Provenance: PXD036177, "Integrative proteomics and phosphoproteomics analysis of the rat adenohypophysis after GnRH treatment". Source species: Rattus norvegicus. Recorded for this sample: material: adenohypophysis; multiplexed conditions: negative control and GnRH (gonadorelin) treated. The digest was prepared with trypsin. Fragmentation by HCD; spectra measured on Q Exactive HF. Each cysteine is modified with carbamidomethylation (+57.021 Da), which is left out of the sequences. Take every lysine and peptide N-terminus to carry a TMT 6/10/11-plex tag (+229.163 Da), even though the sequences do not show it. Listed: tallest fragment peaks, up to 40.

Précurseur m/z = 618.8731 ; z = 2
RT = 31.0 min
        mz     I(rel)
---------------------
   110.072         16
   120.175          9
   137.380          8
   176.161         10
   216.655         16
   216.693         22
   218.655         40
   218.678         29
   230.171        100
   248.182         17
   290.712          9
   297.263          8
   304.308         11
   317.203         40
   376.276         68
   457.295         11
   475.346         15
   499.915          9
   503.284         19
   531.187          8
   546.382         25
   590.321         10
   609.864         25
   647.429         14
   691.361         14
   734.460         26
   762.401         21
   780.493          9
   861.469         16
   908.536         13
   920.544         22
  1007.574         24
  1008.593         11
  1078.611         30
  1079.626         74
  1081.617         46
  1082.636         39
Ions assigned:
mz,ion
376.276,y(1)+
475.346,y(2)+
546.382,y(3)+
647.429,y(4)+
734.460,y(5)+
920.544,y(6)+
317.203,b(1)+
503.284,b(2)+
590.321,b(3)+
691.361,b(4)+
762.401,b(5)+
861.469,b(6)+
609.864,precursor-H2O++
230.171,tag ion
ID: SWSTAVK - 99%
Mods: only the fixed ones | Molecular formula: C51[13C]8H95N11[15N]2O15 | Calculated monoisotopic mass: 1235.7280 Da | Error: +3.0 ppm | Explained intensity: 47% | Bond coverage: 6 of 6 | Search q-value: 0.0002 | Order taken from the database: none